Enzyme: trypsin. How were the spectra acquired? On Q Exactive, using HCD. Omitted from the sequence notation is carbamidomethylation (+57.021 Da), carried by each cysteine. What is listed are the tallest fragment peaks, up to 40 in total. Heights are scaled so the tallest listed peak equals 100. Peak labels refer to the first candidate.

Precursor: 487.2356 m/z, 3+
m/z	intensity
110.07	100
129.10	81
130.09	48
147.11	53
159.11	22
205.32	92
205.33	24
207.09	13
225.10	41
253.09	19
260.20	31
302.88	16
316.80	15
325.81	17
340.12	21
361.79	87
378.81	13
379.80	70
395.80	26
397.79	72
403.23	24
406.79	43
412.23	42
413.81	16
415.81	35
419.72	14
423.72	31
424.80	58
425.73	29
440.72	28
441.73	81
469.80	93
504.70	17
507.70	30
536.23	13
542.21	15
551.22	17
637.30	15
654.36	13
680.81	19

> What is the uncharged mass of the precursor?
The expression (m/z − 1.00728) × 3 evaluates to 1458.685 Da.

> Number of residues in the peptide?
12 residues in total.

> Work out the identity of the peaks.
147.11  y1
260.20  y2
654.36  y5
637.30  y10^2+
680.81  y11^2+
536.23  b9^2+
129.10  y1-H2O
130.09  y1-NH3
159.11  a2
340.12  int(SHD)
110.07  immonium H

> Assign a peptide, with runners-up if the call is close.
VSHDEHTHQEIK, probability 0.99